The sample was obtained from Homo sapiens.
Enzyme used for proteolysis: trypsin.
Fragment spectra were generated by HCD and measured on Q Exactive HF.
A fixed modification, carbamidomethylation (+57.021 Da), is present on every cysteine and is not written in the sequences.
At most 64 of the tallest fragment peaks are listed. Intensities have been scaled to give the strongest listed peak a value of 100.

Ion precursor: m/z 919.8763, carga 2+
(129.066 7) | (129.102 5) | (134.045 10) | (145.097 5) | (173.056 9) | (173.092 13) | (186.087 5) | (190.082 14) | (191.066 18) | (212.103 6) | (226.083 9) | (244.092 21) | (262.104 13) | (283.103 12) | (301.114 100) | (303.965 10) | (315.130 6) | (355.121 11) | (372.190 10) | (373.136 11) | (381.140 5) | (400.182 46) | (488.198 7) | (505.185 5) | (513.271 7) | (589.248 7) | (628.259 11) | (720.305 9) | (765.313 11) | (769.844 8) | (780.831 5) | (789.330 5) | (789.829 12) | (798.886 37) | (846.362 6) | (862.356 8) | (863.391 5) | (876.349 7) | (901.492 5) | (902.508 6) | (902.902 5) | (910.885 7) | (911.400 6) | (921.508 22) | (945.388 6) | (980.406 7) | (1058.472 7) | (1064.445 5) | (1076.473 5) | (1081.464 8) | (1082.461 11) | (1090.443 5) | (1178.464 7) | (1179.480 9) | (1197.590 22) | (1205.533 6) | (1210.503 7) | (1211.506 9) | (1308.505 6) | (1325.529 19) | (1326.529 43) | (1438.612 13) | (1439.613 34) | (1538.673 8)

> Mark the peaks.
m/z 134.045: y1
m/z 191.066: y2
m/z 262.104: y3
m/z 505.185: y5
m/z 876.349: y8
m/z 173.092: b2
m/z 488.198: b5
m/z 589.248: b6
m/z 1076.473: b11
m/z 173.056: y2-H2O
m/z 244.092: y3-H2O
m/z 373.136: y4-H2O
m/z 945.388: b10-H2O
m/z 1058.472: b11-H2O
m/z 145.097: a2
m/z 315.130: internal NEA

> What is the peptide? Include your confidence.
TAEN(deam)ATSGETLEENEAGD - 0.95